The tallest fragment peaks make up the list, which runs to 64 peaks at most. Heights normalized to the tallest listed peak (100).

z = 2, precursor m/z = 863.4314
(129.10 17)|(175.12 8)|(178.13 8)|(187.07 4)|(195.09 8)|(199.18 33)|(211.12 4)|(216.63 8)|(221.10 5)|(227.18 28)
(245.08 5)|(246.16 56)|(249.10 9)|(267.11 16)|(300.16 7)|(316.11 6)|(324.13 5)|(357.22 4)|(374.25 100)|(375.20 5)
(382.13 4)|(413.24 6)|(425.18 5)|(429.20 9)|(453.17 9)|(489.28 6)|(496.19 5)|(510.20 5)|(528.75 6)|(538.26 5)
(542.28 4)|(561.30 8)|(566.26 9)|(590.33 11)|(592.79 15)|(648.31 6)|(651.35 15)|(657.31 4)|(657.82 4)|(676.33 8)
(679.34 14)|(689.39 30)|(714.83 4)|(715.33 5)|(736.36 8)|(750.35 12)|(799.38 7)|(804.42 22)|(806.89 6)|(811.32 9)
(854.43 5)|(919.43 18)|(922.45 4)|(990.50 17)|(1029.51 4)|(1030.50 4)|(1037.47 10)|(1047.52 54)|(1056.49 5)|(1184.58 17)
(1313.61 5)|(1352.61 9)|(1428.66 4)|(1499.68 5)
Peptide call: ILADEHGWDVTDARK
Estimated confidence: confident
Mods: none
Chemical formula: C75H116N22O25
Intensity explained: 73%
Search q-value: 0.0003
Neutral mass: 1724.848 Da
Order taken from the database: A13-K15
Ion assignments:
129.10	y1-H2O+
187.07	int AD
195.09	int HG
199.18	a2+
227.18	b2+
245.08	int DE
249.10	int EH-H2O
267.11	int EH
300.16	int LAD
316.11	int ADE
324.13	int EHG
357.22	y3-NH3+
374.25	y3+
382.13	int DEH
413.24	b4+
429.20	int LADE
453.17	int ADEH
489.28	y4+
496.19	int HGWD
542.28	b5+
590.33	y5+
592.79	y10++
648.31	y11-H2O++
657.31	y11++
657.82	y11++ isotope
679.34	b6+
689.39	y6+
714.83	y12++
715.33	y12++ isotope
736.36	b7+
750.35	y13++
804.42	y7+
806.89	y14++
854.43	parent-H2O++
990.50	y8+
1029.51	y9-H2O+
1030.50	y9-NH3+
1037.47	b9+
1047.52	y9+
1184.58	y10+
1352.61	b12+
1428.66	y12+
1499.68	y13+

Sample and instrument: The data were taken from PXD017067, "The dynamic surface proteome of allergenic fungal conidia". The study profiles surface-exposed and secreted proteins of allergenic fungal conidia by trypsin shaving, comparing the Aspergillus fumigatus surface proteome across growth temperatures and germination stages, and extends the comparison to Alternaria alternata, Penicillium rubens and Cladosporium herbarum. The sample: organism: Alternaria alternata; material: resting conidia. Protein digestion was performed with trypsin. Tandem mass spectra were obtained on Q Exactive.